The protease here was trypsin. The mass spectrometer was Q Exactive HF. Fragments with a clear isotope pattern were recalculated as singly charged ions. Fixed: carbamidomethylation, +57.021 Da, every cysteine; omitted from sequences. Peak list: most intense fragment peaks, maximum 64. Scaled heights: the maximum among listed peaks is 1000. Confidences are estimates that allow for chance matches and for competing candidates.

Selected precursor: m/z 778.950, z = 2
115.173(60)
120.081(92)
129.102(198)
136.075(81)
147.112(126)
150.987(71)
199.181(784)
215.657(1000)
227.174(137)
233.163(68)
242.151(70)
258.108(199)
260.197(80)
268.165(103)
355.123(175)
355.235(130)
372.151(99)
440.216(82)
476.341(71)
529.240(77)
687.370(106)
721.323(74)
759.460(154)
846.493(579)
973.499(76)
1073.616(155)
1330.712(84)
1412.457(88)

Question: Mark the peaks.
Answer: y1-H2O (129.102), y1 (147.112), a2 (199.181), b2 (227.174), int(IQ) (242.151), int(QE) (258.108), y2 (260.197), b3 (355.235), int(QEN) (372.151), y7 (759.460), y8 (846.493), y10 (1073.616), y12 (1330.712)

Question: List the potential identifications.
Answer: LIQENISSALDILK (0.99)

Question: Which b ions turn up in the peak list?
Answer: b2 and b3.

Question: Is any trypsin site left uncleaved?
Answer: Missed sites: 0.